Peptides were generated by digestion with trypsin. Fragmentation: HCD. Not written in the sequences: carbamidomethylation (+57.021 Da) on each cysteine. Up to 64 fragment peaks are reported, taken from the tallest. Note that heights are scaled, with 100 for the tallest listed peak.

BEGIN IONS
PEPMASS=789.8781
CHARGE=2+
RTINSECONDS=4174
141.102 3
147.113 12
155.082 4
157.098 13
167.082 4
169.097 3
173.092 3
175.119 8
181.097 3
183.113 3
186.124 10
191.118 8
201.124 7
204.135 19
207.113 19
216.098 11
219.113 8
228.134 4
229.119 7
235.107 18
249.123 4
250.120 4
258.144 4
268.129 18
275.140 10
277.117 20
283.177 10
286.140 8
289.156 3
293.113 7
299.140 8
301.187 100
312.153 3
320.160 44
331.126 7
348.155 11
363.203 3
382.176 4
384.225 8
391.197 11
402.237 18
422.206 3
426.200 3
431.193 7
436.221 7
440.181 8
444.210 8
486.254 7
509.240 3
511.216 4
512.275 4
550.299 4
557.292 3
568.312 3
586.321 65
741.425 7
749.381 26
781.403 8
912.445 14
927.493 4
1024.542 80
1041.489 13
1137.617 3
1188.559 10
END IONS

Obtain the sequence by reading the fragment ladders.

The precursor at m/z 789.8781, charge 2+, has a neutral mass of 1577.742 Da.

Reading from the C-terminal end, the y series starts at water plus a proton (19.018):
y1 147.113: +128.095 = K
y2 204.135: +57.022 = G
y3 301.187: +97.052 = P
y4 402.237: +101.050 = T
y6 586.321: +184.084 = perhaps P + S (order unknown)
y7 749.381: +163.060 = Y
y8 912.445: +163.064 = Y
y9 1041.489: +129.044 = E
y10 1188.559: +147.070 = F
What remains between the final y ion and the whole peptide (MH+)? 390.19 = a stretch of undetermined residues

b series from the N-terminal end, starting value H+ (1.007):
b(n) 157.098: +156.091 = perhaps R, or G + V (order unknown)
b(n) 320.160: +163.062 = Y
b(n) 391.197: +71.037 = A

From these steps alone: [156.091]YAFEYY[184.084]TPGK.

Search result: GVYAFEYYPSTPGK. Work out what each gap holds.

156.091 Da is GV, whose residues add up to 156.090.
184.084 Da is PS, whose residues add up to 184.085.
Its calculated mass is 1577.740 Da, and the precursor gives 1577.742.

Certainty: confident
Assigned peaks: 147.113 = y1, 155.082 = internal PG, 157.098 = b2, 186.124 = y2-H2O, 191.118 = internal AF-CO, 204.135 = y2, 207.113 = internal YA-CO, 219.113 = internal AF, 235.107 = internal YA, 249.123 = internal FE-CO, 268.129 = internal PST-H2O, 277.117 = internal FE, 283.177 = y3-H2O, 286.140 = internal PST, 293.113 = internal EY, 301.187 = y3, 320.160 = b3, 348.155 = internal AFE, 363.203 = a4, 382.176 = internal YAF, 384.225 = y4-H2O, 391.197 = b4, 402.237 = y4, 440.181 = internal FEY, 511.216 = internal YAFE, 568.312 = y6-H2O, 586.321 = y6, 749.381 = y7, 912.445 = y8, 1041.489 = y9, 1188.559 = y10